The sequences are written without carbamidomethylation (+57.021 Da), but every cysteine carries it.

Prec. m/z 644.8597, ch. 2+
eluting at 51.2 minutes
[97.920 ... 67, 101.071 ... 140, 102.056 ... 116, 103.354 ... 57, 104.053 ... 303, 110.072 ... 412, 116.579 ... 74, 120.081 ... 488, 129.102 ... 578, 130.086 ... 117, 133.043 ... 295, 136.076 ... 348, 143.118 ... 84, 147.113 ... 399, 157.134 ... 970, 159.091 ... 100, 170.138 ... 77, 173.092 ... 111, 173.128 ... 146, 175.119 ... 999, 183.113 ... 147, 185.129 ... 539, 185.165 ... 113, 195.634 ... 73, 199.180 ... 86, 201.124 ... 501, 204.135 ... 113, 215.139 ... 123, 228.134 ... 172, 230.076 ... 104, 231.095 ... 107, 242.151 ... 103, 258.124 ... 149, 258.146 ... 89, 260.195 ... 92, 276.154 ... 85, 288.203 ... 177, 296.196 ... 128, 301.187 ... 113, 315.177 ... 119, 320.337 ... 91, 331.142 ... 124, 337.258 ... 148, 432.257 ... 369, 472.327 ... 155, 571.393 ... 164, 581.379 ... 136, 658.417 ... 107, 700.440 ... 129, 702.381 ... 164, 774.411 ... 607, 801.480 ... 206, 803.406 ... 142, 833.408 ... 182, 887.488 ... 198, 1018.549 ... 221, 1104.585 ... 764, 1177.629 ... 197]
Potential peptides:
1. ALSSETEVALIR: 99%
Mods: none | Molecular formula: C55H97N15O20 | Calculated monoisotopic mass: 1287.7034 Da | Error: +1.1 ppm | Intensity explained: 32% | Precursor neutral mass: 1287.705 Da | Stretches of unproven order: A1-L2, S3-E5, A9-L10
Identified fragments: 175.119 [y1] | 157.134 [a2] | 1104.585 [y10] | 185.129 [b2] | 801.480 [y7] | 288.203 [y2] | 571.393 [y5] | 472.327 [y4] | 700.440 [y6] | 102.056 [E immonium]

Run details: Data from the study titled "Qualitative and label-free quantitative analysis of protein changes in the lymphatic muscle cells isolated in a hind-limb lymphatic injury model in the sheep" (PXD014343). The sample was sourced from Ovis aries. Sample conditions: material: primary lymphatic muscle cells (cultured); medium: DMEM high glucose with 10% fetal bovine serum; pooling: cells pooled from three sheep by leg of origin. Digested with trypsin. The mass spectrometer was Q Exactive.